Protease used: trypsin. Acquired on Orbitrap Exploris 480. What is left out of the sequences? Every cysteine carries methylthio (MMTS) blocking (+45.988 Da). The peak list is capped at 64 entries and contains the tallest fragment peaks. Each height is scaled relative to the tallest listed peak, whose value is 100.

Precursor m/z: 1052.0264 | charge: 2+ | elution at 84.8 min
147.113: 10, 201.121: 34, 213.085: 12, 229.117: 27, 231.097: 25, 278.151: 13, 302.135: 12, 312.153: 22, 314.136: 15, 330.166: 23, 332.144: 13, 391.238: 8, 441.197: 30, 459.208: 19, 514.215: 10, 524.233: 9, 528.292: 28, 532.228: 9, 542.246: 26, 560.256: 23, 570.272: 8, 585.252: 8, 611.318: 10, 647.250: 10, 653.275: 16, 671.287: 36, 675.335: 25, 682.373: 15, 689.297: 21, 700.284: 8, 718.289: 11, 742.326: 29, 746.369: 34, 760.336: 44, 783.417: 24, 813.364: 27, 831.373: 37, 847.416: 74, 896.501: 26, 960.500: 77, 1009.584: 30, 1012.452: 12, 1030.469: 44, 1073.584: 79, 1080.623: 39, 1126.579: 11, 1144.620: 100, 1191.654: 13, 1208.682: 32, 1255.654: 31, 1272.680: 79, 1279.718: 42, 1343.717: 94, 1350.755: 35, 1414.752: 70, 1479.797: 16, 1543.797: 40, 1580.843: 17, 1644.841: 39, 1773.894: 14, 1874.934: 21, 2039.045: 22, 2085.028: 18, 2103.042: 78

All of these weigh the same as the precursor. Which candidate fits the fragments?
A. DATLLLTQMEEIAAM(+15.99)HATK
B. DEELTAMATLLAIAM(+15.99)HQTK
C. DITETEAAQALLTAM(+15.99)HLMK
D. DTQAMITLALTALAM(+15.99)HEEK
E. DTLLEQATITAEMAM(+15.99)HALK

Answer C: DITETEAAQALLTAM(+15.99)HLMK.

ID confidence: 0.99
Fragment annotation: 147.113 is y1, 278.151 is y2, 391.238 is y3, 528.292 is y4, 675.335 is y5, 746.369 is y6, 847.416 is y7, 960.500 is y8, 1073.584 is y9, 1144.620 is y10, 1272.680 is y11, 1343.717 is y12, 1414.752 is y13, 1543.797 is y14, 1644.841 is y15, 1773.894 is y16, 1874.934 is y17, 229.117 is b2, 330.166 is b3, 459.208 is b4, 560.256 is b5, 689.297 is b6, 760.336 is b7, 831.373 is b8, 1030.469 is b10, 682.373 is y6-CH4SO, 783.417 is y7-CH4SO, 896.501 is y8-CH4SO, 1009.584 is y9-CH4SO, 1080.623 is y10-CH4SO, 1208.682 is y11-CH4SO, 1255.654 is y11-NH3, 1279.718 is y12-CH4SO, 1350.755 is y13-CH4SO, 1479.797 is y14-CH4SO, 1580.843 is y15-CH4SO, 312.153 is b3-H2O, 441.197 is b4-H2O, 542.246 is b5-H2O, 671.287 is b6-H2O, 742.326 is b7-H2O, 813.364 is b8-H2O, 1012.452 is b10-H2O, 201.121 is a2, 2103.042 is precursor, 213.085 is int. TE-H2O, 231.097 is int. TE, 302.135 is int. TEA, 314.136 is int. TET-H2O, 332.144 is int. TET